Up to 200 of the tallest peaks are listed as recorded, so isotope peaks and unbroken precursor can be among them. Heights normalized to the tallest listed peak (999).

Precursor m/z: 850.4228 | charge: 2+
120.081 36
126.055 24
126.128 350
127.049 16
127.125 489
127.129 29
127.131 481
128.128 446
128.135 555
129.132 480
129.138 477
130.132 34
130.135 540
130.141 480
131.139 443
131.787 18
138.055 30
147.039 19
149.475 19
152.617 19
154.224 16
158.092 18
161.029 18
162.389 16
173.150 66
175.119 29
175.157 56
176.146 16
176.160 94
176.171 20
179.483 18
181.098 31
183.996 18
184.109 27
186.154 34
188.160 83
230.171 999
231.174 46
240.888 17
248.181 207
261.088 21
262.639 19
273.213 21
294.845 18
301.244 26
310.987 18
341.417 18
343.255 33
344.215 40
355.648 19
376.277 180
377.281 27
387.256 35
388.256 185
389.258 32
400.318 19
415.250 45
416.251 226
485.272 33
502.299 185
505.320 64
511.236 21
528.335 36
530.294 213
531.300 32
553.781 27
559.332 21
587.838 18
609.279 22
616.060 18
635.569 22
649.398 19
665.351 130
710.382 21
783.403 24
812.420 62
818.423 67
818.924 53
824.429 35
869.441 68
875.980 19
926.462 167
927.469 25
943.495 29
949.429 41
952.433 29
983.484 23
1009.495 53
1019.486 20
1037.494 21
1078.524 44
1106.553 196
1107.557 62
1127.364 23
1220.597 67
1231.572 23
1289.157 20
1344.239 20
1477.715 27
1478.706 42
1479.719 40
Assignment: (tmt)-WNPM(ox)GGFC(cam)EK(tmt), probability 99%
Formula: C70[13C]8H116N16[15N]2O20S2
Monoisotopic mass: 1698.8264 Da
Precursor error: +2.7 ppm
Intensity explained: 81%
Organism: Mus musculus
Precursor neutral mass: 1698.831 Da
Order not fixed by the main ion series: P3-M4
Assignments: 120.081 F immonium, 126.128 reporter, 127.125 reporter, 127.129 reporter, 127.131 reporter, 128.128 reporter, 128.135 reporter, 129.132 reporter, 129.138 reporter, 130.132 reporter, 130.135 reporter, 130.141 reporter, 131.139 reporter, 230.171 whole tag, 231.174 whole tag iso1, 376.277 y_1, 377.281 y_1 iso1, 388.256 a_1, 389.258 a_1 iso1, 416.251 b_1, 502.299 a_2, 505.320 y_2, 530.294 b_2, 531.300 b_2 iso1, 665.351 y_3, 710.382 b_4-CH4SO, 812.420 y_4, 818.423 parent-CH4SO^2+, 818.924 parent-CH4SO^2+ iso1, 824.429 b_6-CH4SO, 869.441 y_5, 926.462 y_6, 927.469 y_6 iso1, 1009.495 y_7-CH4SO, 1106.553 y_8-CH4SO, 1107.557 y_8-CH4SO iso1, 1220.597 y_9-CH4SO

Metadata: Derived from Mus musculus. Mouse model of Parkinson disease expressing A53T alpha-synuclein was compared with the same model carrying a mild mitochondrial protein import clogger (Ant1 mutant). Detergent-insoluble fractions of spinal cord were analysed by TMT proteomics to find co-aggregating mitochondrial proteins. Cleaved with trypsin. The experiment used Orbitrap Fusion Lumos as its mass spectrometer.